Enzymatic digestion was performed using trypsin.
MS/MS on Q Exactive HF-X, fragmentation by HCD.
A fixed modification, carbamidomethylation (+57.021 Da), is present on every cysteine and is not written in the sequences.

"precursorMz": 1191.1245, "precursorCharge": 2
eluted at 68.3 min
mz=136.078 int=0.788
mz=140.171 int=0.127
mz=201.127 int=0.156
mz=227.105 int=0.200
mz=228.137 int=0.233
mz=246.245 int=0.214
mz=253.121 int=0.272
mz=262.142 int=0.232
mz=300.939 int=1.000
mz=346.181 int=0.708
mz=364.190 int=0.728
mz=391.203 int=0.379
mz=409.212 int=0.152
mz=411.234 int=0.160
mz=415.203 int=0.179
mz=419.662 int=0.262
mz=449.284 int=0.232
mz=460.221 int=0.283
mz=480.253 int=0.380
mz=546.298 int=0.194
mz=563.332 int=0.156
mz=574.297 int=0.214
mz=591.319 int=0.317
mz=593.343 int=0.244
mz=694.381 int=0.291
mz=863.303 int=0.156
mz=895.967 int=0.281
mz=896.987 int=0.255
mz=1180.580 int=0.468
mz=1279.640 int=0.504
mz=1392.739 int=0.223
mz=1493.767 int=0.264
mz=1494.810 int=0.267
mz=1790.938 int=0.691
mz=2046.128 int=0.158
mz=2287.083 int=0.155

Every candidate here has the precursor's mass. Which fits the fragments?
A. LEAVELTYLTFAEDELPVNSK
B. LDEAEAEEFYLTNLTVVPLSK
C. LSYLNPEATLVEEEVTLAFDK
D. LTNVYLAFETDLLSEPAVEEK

The peptide is LSYLNPEATLVEEEVTLAFDK (C).

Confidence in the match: 0.99
Annotation:
262.14,y2
409.21,y3
480.25,y4
593.34,y5
694.38,y6
1180.58,y10
1279.64,y11
1392.74,y12
1493.77,y13
1790.94,y16
895.97,y16²⁺
201.13,b2
364.19,b3
591.32,b5
391.20,y3-H2O
346.18,b3-H2O
574.30,b5-NH3
227.11,PE internal
228.14,LN internal
136.08,imm. Y